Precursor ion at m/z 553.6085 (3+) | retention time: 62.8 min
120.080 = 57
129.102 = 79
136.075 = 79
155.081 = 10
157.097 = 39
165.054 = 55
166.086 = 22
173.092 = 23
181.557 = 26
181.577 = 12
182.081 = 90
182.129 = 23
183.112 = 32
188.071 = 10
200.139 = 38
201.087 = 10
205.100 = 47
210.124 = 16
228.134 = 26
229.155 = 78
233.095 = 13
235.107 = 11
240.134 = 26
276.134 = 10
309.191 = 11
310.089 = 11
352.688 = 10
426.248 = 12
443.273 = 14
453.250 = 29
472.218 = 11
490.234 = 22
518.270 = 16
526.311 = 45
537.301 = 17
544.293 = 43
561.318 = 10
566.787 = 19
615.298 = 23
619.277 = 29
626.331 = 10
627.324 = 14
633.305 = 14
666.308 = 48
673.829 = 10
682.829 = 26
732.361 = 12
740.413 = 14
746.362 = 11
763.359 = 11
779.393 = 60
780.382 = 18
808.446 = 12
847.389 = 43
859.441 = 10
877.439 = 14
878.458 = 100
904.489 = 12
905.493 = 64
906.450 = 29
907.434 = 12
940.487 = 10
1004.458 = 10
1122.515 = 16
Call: TMKEELDFQKNIY
Estimated probability: 0.99
Not ruled out: -
Elemental formula: C74H115N17O24S
Share of listed intensity explained: 32%
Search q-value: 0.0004
From protein: Prelamin-A/C (LMNA, P02545)
Protein positions: 199-211
Observed mass: 1657.804 Da
Termini: one end was not made by the enzyme
Ion assignments: 182.081 is y1, 537.301 is y4, 779.393 is y12^2, 233.095 is b2, 490.234 is b4, 619.277 is b5, 732.361 is b6, 847.389 is b7, 1122.515 is b9, 682.829 is b11^2, 472.218 is b4-18, 673.829 is b11-18^2, 205.100 is a2, 518.270 is FQKN internal, 120.080 is immonium F, 136.075 is immonium Y

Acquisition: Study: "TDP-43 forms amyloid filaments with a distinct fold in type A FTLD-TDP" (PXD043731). The material is from Homo sapiens. Sarkosyl-insoluble, pronase-treated TDP-43 filaments dissolved in HFIP, reduced, alkylated, chymotrypsin-digested, STAGE-tip fractionated; nanoLC C18 (HSS T3) on Orbitrap Eclipse, DDA HCD MS2. Proteins were subjected to digestion with chymotrypsin. The instrument in this experiment was Orbitrap Eclipse; ions were fragmented by HCD.